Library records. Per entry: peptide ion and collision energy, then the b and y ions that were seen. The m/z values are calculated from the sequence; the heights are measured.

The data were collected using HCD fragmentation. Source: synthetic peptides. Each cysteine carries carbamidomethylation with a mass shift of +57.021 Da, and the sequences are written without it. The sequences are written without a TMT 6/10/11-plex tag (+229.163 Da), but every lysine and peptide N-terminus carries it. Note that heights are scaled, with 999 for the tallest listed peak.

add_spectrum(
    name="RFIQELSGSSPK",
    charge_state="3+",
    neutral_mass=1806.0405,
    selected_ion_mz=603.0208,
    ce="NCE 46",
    peaks={193.639: (210, "b1++"), 237.168: (300, "y2++"), 267.173: (110, "b2++"), 323.716: (60, "b3++"), 376.276: (999, "y1+"), 386.271: (200, "b1+"), 387.745: (320, "b4++"), 452.266: (549, "b5++"), 452.769: (200, "y7++"), 473.328: (949, "y2+"), 508.808: (80, "b6++"), 552.324: (90, "b7++"), 560.361: (170, "y3+"), 580.835: (70, "b8++"), 646.424: (180, "b3+"), 647.393: (130, "y4+"), 704.414: (150, "y5+"), 774.482: (170, "b4+"), 791.446: (130, "y6+"), 903.525: (220, "b5+"), 904.530: (120, "y7+")}
)

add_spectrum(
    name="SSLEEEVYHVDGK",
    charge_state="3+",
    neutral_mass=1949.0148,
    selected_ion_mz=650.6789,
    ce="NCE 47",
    peaks={317.202: (280, "b1+"), 376.276: (180, "y1+"), 392.729: (70, "y5++"), 404.234: (410, "b2+"), 433.297: (999, "y2+"), 517.318: (430, "b3+"), 548.324: (709, "y3+"), 646.361: (889, "b4+"), 647.393: (609, "y4+"), 775.404: (839, "b5+"), 784.451: (100, "y5+"), 904.446: (959, "b6+"), 947.515: (20, "y6+"), 1003.515: (190, "b7+"), 1166.578: (20, "b8+")}
)

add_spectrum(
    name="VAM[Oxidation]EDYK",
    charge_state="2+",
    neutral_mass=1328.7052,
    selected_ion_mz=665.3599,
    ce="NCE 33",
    peaks={329.239: (809, "b1+"), 376.276: (210, "y1+"), 400.276: (310, "b2+"), 539.339: (999, "y2+"), 547.311: (60, "b3+"), 654.366: (140, "y3+"), 676.354: (40, "b4+"), 783.409: (80, "y4+"), 791.381: (170, "b5+"), 930.444: (30, "y5+"), 954.444: (20, "b6+"), 1001.481: (90, "y6+")}
)

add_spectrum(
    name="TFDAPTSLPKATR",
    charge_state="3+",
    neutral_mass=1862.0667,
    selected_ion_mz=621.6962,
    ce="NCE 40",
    peaks={175.119: (300, "y1+"), 276.167: (30, "y2+"), 331.218: (170, "b1+"), 347.204: (50, "y3+"), 401.261: (150, "y5++"), 457.803: (40, "y6++"), 478.286: (90, "b2+"), 501.319: (60, "y7++"), 551.843: (20, "y8++"), 593.313: (999, "b3+"), 600.369: (280, "y9++"), 635.888: (410, "y10++"), 664.350: (619, "b4+"), 693.401: (30, "y11++"), 704.462: (30, "y4+"), 758.942: (40, "b10++"), 761.403: (30, "b5+"), 766.935: (90, "y12++"), 794.461: (30, "b11++"), 801.514: (400, "y5+"), 844.985: (60, "b12++"), 862.451: (70, "b6+"), 914.598: (70, "y6+"), 949.483: (120, "b7+"), 1001.630: (120, "y7+"), 1062.567: (60, "b8+"), 1102.678: (110, "y8+"), 1199.731: (330, "y9+"), 1270.768: (80, "y10+"), 1385.795: (40, "y11+"), 1532.863: (30, "y12+")}
)

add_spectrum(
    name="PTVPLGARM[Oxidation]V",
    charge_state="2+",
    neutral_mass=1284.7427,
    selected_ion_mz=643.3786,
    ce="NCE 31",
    peaks={265.122: (150, "y2+"), 421.223: (20, "y3+"), 428.271: (310, "b2+"), 511.321: (839, "b8++"), 527.339: (999, "b3+"), 549.281: (30, "y5+"), 584.839: (250, "b9++"), 624.392: (30, "b4+"), 662.365: (20, "y6+"), 737.476: (220, "b5+"), 759.418: (659, "y7+"), 794.497: (190, "b6+"), 858.487: (90, "y8+"), 865.534: (200, "b7+"), 959.534: (80, "y9+"), 1021.636: (30, "b8+")}
)

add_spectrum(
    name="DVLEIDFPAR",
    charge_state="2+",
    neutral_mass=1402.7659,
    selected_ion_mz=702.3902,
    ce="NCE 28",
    peaks={175.119: (80, "y1+"), 343.209: (40, "y3+"), 345.197: (80, "b1+"), 444.266: (70, "b2+"), 490.277: (999, "y4+"), 557.350: (60, "b3+"), 605.304: (10, "y5+"), 686.392: (120, "b4+"), 718.388: (60, "y6+"), 799.476: (30, "b5+"), 847.431: (20, "y7+"), 914.503: (739, "b6+"), 960.515: (40, "y8+"), 1059.583: (40, "y9+"), 1061.572: (70, "b7+"), 1229.661: (30, "b9+")}
)